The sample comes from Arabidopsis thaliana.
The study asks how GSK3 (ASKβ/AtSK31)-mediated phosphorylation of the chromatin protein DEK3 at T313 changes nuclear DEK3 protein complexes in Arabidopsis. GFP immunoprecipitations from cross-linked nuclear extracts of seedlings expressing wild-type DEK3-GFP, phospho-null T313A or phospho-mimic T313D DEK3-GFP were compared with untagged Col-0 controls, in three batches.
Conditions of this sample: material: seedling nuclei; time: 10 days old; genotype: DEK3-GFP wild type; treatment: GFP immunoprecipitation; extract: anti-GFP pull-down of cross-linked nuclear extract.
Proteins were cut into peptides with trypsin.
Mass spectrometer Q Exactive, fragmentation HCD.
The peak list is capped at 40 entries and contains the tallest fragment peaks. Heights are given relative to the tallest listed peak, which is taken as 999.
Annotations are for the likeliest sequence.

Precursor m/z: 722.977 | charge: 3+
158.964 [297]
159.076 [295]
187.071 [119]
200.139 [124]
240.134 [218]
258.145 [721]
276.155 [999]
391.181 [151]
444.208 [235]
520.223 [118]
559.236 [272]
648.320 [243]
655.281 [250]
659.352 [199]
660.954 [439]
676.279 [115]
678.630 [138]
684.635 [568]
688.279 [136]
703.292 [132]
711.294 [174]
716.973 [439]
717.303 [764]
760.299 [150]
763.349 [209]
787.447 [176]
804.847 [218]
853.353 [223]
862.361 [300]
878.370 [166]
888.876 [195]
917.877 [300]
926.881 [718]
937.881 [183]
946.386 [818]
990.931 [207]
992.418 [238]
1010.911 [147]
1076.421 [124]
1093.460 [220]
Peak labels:
- a2, 159.08
- b2, 187.07
- internal-AK, 200.14
- y2-H2O, 258.15
- y2, 276.16
- y3, 391.18
- b4, 444.21
- y4, 520.22
- b5, 559.24
- y5, 648.32
- y16 3+, 660.95
- y11 2+, 676.28
- y17 3+, 684.64
- b6, 688.28
- parent-H2O 3+, 716.97
- parent-NH3 3+, 717.30
- b13 2+, 760.30
- y6, 763.35
- y13 2+, 804.85
- y14-H2O 2+, 853.35
- y14 2+, 862.36
- y7, 878.37
- b15 2+, 888.88
- y15-H2O 2+, 917.88
- y15 2+, 926.88
- b16-NH3 2+, 937.88
- b16 2+, 946.39
- y16 2+, 990.93
- y8, 992.42
- b17 2+, 1010.91
- y9, 1093.46
Best hit: DAKEDEKEETNDDKEDEK (99%)
Formula: C85H135N23O43
Calculated monoisotopic mass: 2165.9084 Da
Explained intensity: 85%
Bonds covered: 16 of 17
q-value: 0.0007
Order not shown by the fragments: none